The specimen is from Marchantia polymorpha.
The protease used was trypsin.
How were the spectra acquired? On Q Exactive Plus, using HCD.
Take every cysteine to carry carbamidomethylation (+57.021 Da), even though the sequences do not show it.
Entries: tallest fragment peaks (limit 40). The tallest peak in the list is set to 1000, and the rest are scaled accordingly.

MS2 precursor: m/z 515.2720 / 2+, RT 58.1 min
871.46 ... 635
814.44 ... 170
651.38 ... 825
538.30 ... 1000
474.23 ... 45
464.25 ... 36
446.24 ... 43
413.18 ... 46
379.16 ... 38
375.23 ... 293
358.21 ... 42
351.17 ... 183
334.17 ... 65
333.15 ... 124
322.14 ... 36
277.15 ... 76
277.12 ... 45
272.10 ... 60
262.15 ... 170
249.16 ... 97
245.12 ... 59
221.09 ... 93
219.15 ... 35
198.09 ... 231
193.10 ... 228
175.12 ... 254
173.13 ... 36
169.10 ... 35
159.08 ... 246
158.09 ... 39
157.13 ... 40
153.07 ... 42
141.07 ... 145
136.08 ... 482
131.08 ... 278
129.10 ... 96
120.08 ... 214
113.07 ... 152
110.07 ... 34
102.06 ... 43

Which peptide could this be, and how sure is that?
- GTGYLYLSR | very strong, 99%

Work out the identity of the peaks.
131.08 is a2; 136.08 is Y immonium; 141.07 is b2-H2O; 158.09 is y1-NH3; 159.08 is b2; 175.12 is y1; 193.10 is GY-CO internal; 198.09 is b3-H2O; 221.09 is GY internal; 245.12 is y2-NH3; 249.16 is YL-CO internal; 262.15 is y2; 277.15 is YL internal; 322.14 is TGY internal; 334.17 is GYL internal; 351.17 is a4; 358.21 is y3-NH3; 375.23 is y3; 379.16 is b4; 474.23 is b5-H2O; 538.30 is y4; 651.38 is y5; 814.44 is y6; 871.46 is y7